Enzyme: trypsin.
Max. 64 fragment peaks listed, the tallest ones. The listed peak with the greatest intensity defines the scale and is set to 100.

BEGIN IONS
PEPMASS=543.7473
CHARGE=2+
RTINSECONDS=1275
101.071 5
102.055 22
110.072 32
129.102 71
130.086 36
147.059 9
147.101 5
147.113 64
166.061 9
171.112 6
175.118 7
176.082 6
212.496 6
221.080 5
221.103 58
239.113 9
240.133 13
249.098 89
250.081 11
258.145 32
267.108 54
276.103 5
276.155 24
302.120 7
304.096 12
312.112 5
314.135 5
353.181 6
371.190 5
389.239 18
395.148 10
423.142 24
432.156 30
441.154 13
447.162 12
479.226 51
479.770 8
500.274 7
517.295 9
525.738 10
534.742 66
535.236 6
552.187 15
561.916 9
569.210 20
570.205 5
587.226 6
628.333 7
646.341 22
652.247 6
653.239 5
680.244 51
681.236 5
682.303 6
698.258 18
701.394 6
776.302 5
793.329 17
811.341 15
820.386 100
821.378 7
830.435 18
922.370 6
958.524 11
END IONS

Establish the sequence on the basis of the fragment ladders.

The uncharged mass of the precursor at m/z 543.7473 (2+) is 1085.480 Da.

From a start of water plus a proton (19.018), the y ions read from the C-terminal end:
y1 147.113: +128.095 = K
y2 276.155: +129.042 = E
y3 389.239: +113.084 = L/I
y4 517.295: +128.056 = Q
y5 646.341: +129.046 = E
y 820.386: +174.045 = possibly S + S
Delta mass, final y ion to intact peptide (MH+): 266.10 = a gap consistent with E + H

With a proton (1.007) as the starting point, the b ladder from the N-terminus reads:
b2 267.108: +266.101 = a gap consistent with E + H
b 441.154: +174.046 = possibly S + S
b 698.258: +257.104 = a gap consistent with A + W, or E + Q
b 811.341: +113.083 = L/I
Last b ion to MH+ minus water: 257.14 = a gap consistent with A + W, or E + K, or R + T

Result: {266.101}{174.046}EQLEK, incomplete where a mass is shown. L = Leu or Ile.

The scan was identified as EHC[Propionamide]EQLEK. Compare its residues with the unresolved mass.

EH weighs 266.102, for the gap of 266.101.
C[Propionamide] weighs 174.046, for the gap of 174.046.
Whole peptide: calculated 1085.481 Da, measured 1085.480.

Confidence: 90%
Peak annotations: 820.386 is y(6) | 249.098 is b(2)-H2O | 129.102 is y(1)-H2O | 534.742 is p-H2O^2 | 147.113 is y(1) | 267.108 is b(2) | 680.244 is b(5)-H2O | 479.226 is y(7)^2 | 130.086 is y(1)-NH3 | 110.072 is immonium H | 258.145 is y(2)-H2O | 432.156 is int. C[Propionamide]EQ | 423.142 is b(3)-H2O | 276.155 is y(2) | 646.341 is y(5) | 102.055 is a(1) | 569.210 is int. HC[Propionamide]EQ | 698.258 is b(5) | 389.239 is y(3) | 793.329 is b(6)-H2O | 552.187 is b(4)-H2O | 811.341 is b(6) | 441.154 is b(3) | 304.096 is int. C[Propionamide]E | 239.113 is a(2) | 517.295 is y(4) | 500.274 is y(4)-NH3 | 628.333 is y(5)-H2O | 535.236 is p-NH3^2 | 353.181 is int. EQL-H2O | 922.370 is b(7)-H2O | 371.190 is int. EQL | 101.071 is immonium Q | 276.103 is int. C[Propionamide]E-CO | 312.112 is int. HC[Propionamide]